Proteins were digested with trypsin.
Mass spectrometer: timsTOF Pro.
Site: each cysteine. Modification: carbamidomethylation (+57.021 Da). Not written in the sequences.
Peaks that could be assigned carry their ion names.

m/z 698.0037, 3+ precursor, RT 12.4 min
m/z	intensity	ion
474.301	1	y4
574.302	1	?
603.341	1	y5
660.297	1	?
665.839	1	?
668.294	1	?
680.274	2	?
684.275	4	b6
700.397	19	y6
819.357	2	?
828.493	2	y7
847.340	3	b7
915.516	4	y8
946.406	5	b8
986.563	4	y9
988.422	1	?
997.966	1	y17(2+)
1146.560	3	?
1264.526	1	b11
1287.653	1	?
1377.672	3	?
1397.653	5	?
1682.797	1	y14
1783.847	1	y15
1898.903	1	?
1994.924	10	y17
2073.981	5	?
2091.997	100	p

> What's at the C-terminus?
Arginine, R.

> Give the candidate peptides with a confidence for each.
1. PPNTNCYVCASKPEVTVR 0.99

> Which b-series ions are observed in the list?
b6, b7, b8 and b11.

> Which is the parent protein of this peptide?
SUMO-activating enzyme subunit 2 (Uba2, Q9Z1F9), residues 434 to 451.

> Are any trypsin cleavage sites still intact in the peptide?
No missed cleavages.

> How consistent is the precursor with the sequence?
A theoretical m/z of 698.0032 puts the error at +0.7 ppm.